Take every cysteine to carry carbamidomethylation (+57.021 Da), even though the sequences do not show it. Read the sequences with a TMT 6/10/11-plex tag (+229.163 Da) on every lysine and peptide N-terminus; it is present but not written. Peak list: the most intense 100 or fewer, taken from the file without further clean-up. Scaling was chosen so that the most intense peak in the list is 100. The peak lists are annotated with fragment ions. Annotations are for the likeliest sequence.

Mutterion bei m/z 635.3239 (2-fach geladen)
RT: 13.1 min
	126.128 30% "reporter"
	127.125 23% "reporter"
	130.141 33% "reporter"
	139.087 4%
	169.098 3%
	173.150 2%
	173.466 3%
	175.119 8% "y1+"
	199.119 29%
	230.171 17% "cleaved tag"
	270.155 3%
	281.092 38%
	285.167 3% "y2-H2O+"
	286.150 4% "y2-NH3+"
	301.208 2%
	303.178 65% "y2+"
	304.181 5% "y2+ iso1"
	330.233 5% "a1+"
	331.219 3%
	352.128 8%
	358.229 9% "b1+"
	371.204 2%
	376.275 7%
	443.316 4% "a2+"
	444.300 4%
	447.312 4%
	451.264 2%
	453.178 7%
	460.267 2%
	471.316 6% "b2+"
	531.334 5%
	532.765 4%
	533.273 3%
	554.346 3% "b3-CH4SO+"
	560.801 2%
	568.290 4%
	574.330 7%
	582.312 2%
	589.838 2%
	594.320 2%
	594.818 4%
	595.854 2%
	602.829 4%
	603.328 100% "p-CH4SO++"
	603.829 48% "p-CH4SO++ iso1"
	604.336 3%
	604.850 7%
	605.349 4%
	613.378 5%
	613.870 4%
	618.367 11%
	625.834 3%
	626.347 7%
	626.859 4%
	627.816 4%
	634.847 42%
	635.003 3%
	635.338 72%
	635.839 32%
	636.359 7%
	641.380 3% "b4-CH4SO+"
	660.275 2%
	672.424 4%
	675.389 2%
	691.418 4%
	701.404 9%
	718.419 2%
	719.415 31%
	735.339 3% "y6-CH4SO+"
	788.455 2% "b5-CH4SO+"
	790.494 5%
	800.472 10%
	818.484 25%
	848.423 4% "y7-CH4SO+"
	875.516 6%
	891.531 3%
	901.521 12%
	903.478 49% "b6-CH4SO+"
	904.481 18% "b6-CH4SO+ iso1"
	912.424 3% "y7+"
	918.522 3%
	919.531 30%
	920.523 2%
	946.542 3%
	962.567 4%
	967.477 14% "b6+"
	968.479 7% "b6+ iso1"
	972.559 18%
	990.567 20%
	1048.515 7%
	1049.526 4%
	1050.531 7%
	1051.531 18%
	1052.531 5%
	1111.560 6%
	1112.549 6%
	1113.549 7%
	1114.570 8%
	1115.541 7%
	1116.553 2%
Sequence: QLM[Oxidation]SFDQR
Chance of being right: 90%
Mods: oxidation on M3; Precursor mass error: -4.2 ppm; Organism: Chlamydomonas reinhardtii; Order not fixed by the main ion series: M3-D6

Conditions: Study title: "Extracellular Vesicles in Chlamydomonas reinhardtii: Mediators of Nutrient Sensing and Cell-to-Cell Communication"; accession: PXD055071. Sample origin: Chlamydomonas reinhardtii. Sample details: material: extracellular vesicles from culture medium. Digested with trypsin. The measurements used Orbitrap Fusion as the mass spectrometer and HCD for fragmentation.